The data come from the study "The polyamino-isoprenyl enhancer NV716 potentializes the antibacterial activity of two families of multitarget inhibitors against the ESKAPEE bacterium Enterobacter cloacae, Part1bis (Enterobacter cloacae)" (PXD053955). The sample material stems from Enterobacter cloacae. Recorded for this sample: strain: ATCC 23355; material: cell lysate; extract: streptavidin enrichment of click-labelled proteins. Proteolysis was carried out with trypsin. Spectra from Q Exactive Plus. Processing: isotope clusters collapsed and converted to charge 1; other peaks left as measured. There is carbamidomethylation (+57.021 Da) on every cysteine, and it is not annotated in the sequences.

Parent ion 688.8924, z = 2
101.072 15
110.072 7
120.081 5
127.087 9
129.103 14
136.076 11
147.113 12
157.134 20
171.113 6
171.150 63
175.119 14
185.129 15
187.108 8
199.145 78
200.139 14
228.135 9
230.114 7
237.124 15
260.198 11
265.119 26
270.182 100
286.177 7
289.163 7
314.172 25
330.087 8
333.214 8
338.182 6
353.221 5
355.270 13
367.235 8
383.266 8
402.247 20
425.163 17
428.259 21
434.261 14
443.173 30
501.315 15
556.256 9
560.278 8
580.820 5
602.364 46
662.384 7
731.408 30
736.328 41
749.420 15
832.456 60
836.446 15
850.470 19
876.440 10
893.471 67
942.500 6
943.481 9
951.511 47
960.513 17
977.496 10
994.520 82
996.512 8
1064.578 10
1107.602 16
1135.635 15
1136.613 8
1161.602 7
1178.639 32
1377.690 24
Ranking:
1. VVALTGSSGK[Carbamyl]TSVK, probability 90%
Modified residues: carbamylation on K10 | Molecular formula: C58H105N17O21 | Intensity explained: 51% | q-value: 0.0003 | Protein: UDP-N-acetylmuramoyl-tripeptide--D-alanyl-D-alanine ligase (murF, A0AA42QVY6) | Organism: Enterobacter cloacae | Observed mass: 1375.770 Da | Stretches of unproven order: G9-K10, S12-V13
Annotation:
101.072 15 unknown
110.072 7 unknown
120.081 5 unknown
127.087 9 unknown
129.103 14 y1-H2O
136.076 11 unknown
147.113 12 y1
157.134 20 internal AL-CO
171.113 6 internal VA
171.150 63 a2
175.119 14 unknown
185.129 15 internal AL
187.108 8 internal SV
199.145 78 b2
200.139 14 unknown
228.135 9 unknown
230.114 7 unknown
237.124 15 unknown
260.198 11 unknown
265.119 26 unknown
270.182 100 b3
286.177 7 internal ALT
289.163 7 unknown
314.172 25 unknown
330.087 8 unknown
333.214 8 y3
338.182 6 unknown
353.221 5 unknown
355.270 13 a4
367.235 8 unknown
383.266 8 b4
402.247 20 unknown
425.163 17 unknown
428.259 21 unknown
434.261 14 y4
443.173 30 unknown
501.315 15 unknown
556.256 9 unknown
560.278 8 unknown
580.820 5 y12-H2O 2+
602.364 46 unknown
662.384 7 y6
731.408 30 y7-H2O
736.328 41 unknown
749.420 15 y7
832.456 60 unknown
836.446 15 y8
850.470 19 unknown
876.440 10 y9-NH3
893.471 67 y9
942.500 6 unknown
943.481 9 unknown
951.511 47 unknown
960.513 17 unknown
977.496 10 y10-NH3
994.520 82 y10
996.512 8 unknown
1064.578 10 unknown
1107.602 16 y11
1135.635 15 unknown
1136.613 8 unknown
1161.602 7 unknown
1178.639 32 y12
1377.690 24 unknown